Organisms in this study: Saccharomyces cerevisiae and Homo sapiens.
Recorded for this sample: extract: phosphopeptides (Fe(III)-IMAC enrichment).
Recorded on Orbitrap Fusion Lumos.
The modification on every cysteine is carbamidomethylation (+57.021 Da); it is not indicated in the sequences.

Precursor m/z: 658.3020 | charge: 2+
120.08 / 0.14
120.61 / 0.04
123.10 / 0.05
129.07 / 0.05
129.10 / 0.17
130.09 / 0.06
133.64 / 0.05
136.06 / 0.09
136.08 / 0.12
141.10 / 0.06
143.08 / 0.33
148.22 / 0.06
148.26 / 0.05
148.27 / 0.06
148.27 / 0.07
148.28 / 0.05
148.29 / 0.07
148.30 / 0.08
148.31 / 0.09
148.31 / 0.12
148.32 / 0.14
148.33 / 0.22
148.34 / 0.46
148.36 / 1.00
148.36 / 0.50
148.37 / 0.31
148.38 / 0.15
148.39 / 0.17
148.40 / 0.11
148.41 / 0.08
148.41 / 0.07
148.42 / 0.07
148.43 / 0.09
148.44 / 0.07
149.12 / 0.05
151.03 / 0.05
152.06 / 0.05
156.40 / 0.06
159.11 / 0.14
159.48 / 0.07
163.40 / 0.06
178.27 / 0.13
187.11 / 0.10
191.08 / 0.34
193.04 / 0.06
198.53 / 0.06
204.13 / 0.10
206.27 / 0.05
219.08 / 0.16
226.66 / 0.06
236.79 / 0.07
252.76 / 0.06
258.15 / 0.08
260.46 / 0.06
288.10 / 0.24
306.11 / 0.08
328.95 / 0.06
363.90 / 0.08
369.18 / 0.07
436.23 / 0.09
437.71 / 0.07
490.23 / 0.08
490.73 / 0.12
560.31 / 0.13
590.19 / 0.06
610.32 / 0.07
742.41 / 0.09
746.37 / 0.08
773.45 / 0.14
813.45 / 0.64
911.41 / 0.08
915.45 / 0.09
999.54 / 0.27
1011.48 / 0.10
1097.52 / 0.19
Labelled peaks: y2 = 204.13, y5 = 560.31, y10 = 1097.52, b2 = 219.08, b3 = 306.11, y1-18 = 129.10, y1-17 = 130.09, y2-17 = 187.11, y7-98 = 742.41, y8-98 = 813.45, y10-98 = 999.54, b3-18 = 288.10, a2 = 191.08, int(SVA) = 258.15
Possible sequences:
  SMSVAS(ph)LDQLGK	firm, 99%
Modified residues: phosphorylation on S6
Intensity explained: 27%
Bonds covered: 4 of 11
Order not shown by the fragments: S1-M2, V4-L7, D8-L10, G11-K12